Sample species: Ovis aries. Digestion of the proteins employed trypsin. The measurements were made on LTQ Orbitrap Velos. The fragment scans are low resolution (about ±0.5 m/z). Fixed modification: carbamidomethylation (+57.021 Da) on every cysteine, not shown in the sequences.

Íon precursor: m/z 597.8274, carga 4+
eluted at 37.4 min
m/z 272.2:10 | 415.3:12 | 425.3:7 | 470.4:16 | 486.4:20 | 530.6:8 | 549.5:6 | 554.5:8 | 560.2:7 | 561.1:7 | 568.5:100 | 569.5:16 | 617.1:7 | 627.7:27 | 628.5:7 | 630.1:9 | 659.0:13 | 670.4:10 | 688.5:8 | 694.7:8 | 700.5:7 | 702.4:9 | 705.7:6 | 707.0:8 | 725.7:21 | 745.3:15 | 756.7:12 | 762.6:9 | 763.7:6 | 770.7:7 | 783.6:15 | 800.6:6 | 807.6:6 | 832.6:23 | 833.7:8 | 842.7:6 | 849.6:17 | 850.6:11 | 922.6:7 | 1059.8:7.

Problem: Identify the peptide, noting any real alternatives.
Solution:
1. REEAPSLRPVPPPISGGGYRPR (confidence 99%)

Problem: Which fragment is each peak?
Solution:
y2	272.2
b3	415.3
y8^2	425.3
b8^2	470.4
b4	486.4
b10^2	568.5
b11^2	617.1
y12^2	627.7
y19^3	659.0
b6	670.4
y6-NH3	688.5
y14^2	725.7
y7	762.6
y7 13C	763.7
b14^2	770.7
b7	783.6
y8-NH3	832.6
y8-NH3 13C	833.7
b16^2	842.7
y8	849.6
y8 13C	850.6
b8-NH3	922.6